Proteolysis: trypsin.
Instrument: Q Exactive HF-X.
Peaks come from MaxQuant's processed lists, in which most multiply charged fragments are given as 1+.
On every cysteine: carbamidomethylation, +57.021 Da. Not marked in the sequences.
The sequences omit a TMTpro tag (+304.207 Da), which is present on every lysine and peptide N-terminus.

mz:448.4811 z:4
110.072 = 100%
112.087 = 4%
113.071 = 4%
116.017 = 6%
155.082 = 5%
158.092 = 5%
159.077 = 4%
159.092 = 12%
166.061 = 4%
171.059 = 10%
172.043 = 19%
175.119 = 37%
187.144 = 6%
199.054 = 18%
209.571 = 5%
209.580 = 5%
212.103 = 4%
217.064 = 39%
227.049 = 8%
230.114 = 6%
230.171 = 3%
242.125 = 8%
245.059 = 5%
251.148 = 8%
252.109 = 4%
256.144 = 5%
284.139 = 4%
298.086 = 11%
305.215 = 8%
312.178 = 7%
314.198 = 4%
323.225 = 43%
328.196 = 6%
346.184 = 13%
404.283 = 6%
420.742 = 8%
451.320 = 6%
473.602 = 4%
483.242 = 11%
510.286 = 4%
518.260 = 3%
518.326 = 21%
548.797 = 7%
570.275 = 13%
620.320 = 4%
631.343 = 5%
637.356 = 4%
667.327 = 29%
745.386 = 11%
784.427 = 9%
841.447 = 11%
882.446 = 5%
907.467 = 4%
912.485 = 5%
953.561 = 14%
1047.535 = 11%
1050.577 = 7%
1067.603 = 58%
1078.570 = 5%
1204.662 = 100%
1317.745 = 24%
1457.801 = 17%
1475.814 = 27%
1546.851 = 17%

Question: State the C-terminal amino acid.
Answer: R, that is, arginine.

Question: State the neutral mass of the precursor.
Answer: From (m/z − 1.00728) × 4 we get 1789.895 Da.

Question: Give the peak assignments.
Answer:
175.119	y(1) +R
346.184	y(3) +GN
483.242	y(4) +H
242.125	y(4)++
570.275	y(5) +S
667.327	y(6) +P
404.283	b(1) +V
518.326	b(2) +N
328.196	b(3)++ +H
784.427	b(4) +E
841.447	b(5) +G
158.092	y(1)-NH3
110.072	imm H
112.087	imm R-NH3
159.092	imm W
305.215	whole tag

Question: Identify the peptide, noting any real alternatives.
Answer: VNHEGPWPSHGNR (prob. 99%)

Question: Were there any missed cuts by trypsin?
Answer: No.

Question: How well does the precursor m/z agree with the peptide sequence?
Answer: The error is +1.1 ppm relative to the theoretical m/z of 448.4806.